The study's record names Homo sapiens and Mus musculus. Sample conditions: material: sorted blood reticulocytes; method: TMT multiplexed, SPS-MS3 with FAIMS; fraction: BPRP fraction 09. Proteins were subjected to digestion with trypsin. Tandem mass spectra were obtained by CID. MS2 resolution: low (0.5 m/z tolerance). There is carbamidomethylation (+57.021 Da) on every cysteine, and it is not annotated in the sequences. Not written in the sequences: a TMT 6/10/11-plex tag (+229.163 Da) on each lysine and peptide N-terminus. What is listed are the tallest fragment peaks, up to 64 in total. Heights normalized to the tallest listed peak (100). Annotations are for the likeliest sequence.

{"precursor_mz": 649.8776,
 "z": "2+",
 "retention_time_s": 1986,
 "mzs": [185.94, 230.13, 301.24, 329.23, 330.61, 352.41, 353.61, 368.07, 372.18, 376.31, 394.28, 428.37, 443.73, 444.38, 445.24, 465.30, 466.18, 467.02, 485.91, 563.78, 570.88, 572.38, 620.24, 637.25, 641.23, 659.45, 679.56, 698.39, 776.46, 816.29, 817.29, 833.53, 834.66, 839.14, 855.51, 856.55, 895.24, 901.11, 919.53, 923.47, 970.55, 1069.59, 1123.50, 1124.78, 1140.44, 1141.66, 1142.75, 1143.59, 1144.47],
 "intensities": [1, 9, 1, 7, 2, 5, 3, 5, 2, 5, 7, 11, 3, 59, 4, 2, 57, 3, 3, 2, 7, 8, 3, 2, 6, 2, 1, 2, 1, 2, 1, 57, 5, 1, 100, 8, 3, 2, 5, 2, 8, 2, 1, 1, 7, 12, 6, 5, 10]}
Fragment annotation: 376.31 = y1 +K | 637.25 = y3 +NF | 833.53 = y5 +PV | 970.55 = y6 +D(+21.98) | 485.91 = y6++ | 329.23 = b1 +V | 466.18 = b2 +D(+21.98) | 776.46 = b5 +PVN | 923.47 = b6 +F | 301.24 = a1 | 467.02 = b2 iso1 | 834.66 = y5 iso1
Ranked matches:
1. VDPVNFK, carrying a sodium ion in place of a proton (+21.982 Da) at an undetermined site: probable